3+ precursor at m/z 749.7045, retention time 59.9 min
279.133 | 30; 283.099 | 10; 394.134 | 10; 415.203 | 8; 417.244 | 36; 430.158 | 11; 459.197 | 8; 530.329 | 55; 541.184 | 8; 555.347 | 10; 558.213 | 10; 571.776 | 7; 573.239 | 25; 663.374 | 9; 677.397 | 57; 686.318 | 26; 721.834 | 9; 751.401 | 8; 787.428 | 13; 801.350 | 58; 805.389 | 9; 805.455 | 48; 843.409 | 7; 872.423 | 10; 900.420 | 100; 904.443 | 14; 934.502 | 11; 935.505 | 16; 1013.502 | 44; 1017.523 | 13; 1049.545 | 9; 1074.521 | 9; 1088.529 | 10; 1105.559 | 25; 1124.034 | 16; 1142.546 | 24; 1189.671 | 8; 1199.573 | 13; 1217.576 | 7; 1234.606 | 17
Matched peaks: no assignments
First choice: none found
Neutral mass: 2246.092 Da

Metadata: This one is from Arabidopsis thaliana. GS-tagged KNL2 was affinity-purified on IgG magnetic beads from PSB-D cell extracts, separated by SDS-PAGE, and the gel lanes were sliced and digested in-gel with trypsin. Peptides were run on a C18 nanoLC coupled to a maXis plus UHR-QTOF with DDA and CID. Enzymatic digestion was performed using trypsin. Analysis was carried out on maXis.